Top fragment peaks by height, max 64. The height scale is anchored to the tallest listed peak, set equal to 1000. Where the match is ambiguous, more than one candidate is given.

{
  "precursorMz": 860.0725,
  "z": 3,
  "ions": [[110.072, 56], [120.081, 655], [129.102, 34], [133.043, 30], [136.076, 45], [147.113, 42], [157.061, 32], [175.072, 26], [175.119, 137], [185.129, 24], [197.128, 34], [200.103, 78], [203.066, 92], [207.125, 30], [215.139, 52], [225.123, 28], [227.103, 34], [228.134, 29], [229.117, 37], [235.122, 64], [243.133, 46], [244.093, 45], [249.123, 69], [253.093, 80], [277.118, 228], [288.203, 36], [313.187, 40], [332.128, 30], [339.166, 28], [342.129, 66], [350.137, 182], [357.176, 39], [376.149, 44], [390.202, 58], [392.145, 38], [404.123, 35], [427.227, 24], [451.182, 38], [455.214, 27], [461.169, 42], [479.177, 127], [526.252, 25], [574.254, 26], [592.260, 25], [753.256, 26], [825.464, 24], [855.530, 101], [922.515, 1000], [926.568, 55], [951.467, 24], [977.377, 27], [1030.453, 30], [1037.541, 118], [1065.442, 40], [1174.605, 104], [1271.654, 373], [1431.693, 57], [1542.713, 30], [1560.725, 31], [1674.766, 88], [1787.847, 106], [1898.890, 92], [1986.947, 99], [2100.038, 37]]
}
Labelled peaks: 110.072: immonium H | 120.081: immonium F | 133.043: immonium C(cam) | 136.076: immonium Y | 175.072: a2 | 175.119: y1 | 185.129: int LA | 200.103: int AQ | 203.066: b2 | 215.139: int EL-28 | 225.123: int EL-18 | 228.134: int LN | 243.133: int EL | 244.093: int NE | 249.123: int FE-28 | 253.093: int HD | 277.118: int FE | 288.203: y2 | 313.187: int LAQ | 332.128: b3-18 | 339.166: int LNE-18 | 350.137: b3 | 357.176: int LNE | 390.202: int FEL | 392.145: int DFE | 404.123: int NEC[Carbamidomethyl] | 427.227: int AQLN | 451.182: a4 | 461.169: b4-18 | 479.177: b4 | 574.254: b5-18 | 592.260: b5 | 825.464: y7 | 922.515: y8 | 1037.541: y9 | 1174.605: y10 | 1271.654: y11 | 1431.693: y12 | 1542.713: y13-18 | 1560.725: y13 | 1674.766: y14 | 1787.847: y15 | 1898.890: y16-17 | 1986.947: y17 | 2100.038: y18
Sequences that fit: {"SDFELAQLNEC[Carbamidomethyl]PHDPGGYFIIR": "firm"}
Theoretical neutral mass: 2577.1958 Da | Precursor mass error: -0.1 ppm | Explained intensity: 86% | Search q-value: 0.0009 | Residues whose order the peaks leave open: S1-D2, A6-Q7, G16-I20

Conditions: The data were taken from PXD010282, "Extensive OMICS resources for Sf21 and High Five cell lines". The study's record names Spodoptera frugiperda and Trichoplusia ni. Sample conditions: strain: Sf21; material: cells; extract: tryptic peptides, high pH reversed-phase prefractionated; method: MaxQuant Andromeda peak list, HCD FTMS. The sample was digested using trypsin. Where isotope peaks gave a fragment's charge, it was converted to its singly charged m/z.